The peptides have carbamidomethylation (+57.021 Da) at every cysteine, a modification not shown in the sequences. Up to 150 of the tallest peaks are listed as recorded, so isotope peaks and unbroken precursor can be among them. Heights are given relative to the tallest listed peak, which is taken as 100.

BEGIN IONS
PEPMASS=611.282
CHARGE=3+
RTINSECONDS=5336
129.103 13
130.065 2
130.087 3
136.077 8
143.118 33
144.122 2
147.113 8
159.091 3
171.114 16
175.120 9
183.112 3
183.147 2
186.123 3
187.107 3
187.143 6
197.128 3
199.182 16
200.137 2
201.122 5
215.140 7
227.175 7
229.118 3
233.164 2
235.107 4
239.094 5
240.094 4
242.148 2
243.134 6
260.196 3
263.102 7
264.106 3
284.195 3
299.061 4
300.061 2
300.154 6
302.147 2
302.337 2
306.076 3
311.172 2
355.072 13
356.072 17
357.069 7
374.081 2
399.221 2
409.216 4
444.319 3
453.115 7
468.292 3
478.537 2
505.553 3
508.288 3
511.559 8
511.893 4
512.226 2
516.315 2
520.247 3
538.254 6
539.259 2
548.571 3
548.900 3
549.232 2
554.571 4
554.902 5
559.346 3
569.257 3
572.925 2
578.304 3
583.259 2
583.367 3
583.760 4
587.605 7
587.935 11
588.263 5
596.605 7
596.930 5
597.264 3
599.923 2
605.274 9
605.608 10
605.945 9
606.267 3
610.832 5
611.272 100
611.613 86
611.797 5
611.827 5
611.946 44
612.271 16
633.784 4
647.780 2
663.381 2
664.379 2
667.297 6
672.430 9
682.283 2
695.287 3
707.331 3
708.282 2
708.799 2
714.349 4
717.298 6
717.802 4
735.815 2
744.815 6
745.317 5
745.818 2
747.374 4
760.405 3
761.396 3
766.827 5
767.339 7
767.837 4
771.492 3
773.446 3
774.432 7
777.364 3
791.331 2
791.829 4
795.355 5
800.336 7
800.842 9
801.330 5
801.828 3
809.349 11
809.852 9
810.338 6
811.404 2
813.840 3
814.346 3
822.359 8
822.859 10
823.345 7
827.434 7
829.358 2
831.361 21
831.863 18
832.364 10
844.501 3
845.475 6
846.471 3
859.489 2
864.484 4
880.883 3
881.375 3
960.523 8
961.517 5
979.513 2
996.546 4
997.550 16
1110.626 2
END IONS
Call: AVEVAWETLQEEFSR + a calcium ion in place of two protons (+37.947 Da) (site open)
Certainty: 90%
Also possible: nothing close
Source protein: Dynamin-like GTPase OPA1, mitochondrial (OPA1, O60313); Position in protein: 669-683; Species: Homo sapiens; Precursor neutral mass: 1830.824 Da
Annotation:
ion	m/z
y1 +R	175.120
y3 +FS	409.216
y4 +E	538.254
y5 +E	667.297
y6 +Q	795.355
y11²⁺	717.298
y12²⁺ +V	766.827
y12³⁺	511.559
y13²⁺ +E	831.361
y13³⁺	554.571
y14²⁺ +V	880.883
b2 +AV	171.114
b3 +E	300.154
b4 +V	399.221
b7 +AWE[+37.9469]	823.345
y4-H2O	520.247
y6-H2O	777.364
y11-H2O²⁺	708.282
y11-NH3²⁺	708.799
y13-H2O²⁺	822.359
y13-NH3²⁺	822.859
a2	143.118
parent-H2O³⁺	605.274
parent³⁺	611.272
immonium W	159.091
a2 M+1	144.122
y12³⁺ M+1	511.893
y12³⁺ M+2	512.226
y4 M+1	539.259
y13³⁺ M+1	554.902
parent-H2O³⁺ M+1	605.608
parent-H2O³⁺ M+2	605.945
y11²⁺ M+1	717.802
y13²⁺ M+1	831.863
y13²⁺ M+2	832.364

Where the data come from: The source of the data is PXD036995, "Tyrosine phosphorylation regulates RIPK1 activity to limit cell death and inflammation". The sample originates from Homo sapiens. Experimental condition: strain: HEK293T; material: cells; genotype: overexpression of Flag-tagged human RIPK1; treatment: anti-Flag pull-down of Flag-RIPK1; extract: anti-Flag immunoprecipitate, in-gel tryptic digest. Digestion was done with trypsin. Data were collected with HCD fragmentation on Orbitrap Fusion.